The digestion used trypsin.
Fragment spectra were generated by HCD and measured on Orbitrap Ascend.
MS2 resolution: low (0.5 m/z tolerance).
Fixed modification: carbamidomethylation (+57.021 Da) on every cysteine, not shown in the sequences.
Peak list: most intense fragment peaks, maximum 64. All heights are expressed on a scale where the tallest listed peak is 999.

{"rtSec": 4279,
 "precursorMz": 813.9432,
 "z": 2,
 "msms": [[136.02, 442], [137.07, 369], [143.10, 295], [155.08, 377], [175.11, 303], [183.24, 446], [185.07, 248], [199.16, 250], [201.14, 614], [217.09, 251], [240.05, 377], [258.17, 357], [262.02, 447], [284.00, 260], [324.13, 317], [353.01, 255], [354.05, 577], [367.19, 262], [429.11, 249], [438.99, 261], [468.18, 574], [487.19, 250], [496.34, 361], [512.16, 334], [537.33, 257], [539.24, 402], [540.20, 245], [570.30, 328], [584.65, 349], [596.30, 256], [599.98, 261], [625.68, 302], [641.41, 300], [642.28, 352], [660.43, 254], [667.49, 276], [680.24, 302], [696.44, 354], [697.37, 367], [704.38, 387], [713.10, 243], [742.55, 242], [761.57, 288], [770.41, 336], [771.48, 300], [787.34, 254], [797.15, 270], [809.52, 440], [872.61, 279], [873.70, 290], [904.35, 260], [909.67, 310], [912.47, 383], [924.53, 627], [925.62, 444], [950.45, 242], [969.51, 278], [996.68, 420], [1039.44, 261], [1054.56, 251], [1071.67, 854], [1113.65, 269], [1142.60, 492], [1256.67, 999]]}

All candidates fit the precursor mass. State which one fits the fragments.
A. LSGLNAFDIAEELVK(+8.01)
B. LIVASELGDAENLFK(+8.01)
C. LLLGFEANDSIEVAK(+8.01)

Selected: A, LSGLNAFDIAEELVK(+8.01).

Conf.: confident, 99%
Ions assigned: 155.08 y1 | 201.14 b2 | 258.17 b3 | 367.19 y3 | 496.34 y4 | 696.44 y6 | 809.52 y7 | 924.53 y8 | 925.62 y8 isotope | 1054.56 y9-NH3 | 1071.67 y9 | 1113.65 b11-H2O | 1142.60 y10 | 1256.67 y11